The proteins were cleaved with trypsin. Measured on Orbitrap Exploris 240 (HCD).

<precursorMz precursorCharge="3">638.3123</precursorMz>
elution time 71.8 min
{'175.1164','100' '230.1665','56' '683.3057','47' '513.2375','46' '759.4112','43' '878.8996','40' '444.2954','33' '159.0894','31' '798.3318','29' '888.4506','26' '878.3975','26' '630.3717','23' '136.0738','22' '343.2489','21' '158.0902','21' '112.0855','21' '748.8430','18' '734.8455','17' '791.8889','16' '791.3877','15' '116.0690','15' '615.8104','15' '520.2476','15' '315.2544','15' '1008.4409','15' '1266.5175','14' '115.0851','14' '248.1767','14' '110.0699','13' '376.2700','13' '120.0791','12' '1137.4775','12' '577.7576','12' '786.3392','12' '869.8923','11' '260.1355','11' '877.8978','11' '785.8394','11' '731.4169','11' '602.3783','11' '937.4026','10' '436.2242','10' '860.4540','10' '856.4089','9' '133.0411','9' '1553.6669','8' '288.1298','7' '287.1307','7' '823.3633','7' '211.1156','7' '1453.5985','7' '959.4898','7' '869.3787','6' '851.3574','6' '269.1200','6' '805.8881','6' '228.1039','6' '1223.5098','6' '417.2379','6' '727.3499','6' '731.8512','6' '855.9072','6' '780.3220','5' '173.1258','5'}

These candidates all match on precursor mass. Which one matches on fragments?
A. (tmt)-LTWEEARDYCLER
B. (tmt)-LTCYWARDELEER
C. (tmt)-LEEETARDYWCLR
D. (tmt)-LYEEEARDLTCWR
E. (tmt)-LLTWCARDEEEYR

A
Ion matches (b and y): 16 for A, 4 for B, 3 for C, 3 for D and 3 for E.

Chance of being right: 99%
Matched peaks: 175.1164 [y(1)] | 417.2379 [y(3)] | 520.2476 [y(4)] | 683.3057 [y(5)] | 798.3318 [y(6)] | 513.2375 [y(8)^2] | 577.7576 [y(9)^2] | 785.8394 [y(12)^2] | 343.2489 [b(1)] | 444.2954 [b(2)] | 630.3717 [b(3)] | 759.4112 [b(4)] | 888.4506 [b(5)] | 959.4898 [b(6)] | 615.8104 [b(8)^2] | 748.8430 [b(10)^2] | 158.0902 [y(1)-NH3] | 287.1307 [y(2)-NH3] | 780.3220 [y(6)-H2O] | 937.4026 [y(7)-NH3] | 1008.4409 [y(8)-NH3] | 1137.4775 [y(9)-NH3] | 1266.5175 [y(10)-NH3] | 315.2544 [a(1)] | 602.3783 [a(3)] | 731.4169 [a(4)] | 860.4540 [a(5)] | 260.1355 [int. TW-CO] | 288.1298 [int. TW] | 112.0855 [imm R-NH3] | 136.0738 [imm Y] | 159.0894 [imm W] | 230.1665 [cleaved tag] | 786.3392 [y(12)^2 13C]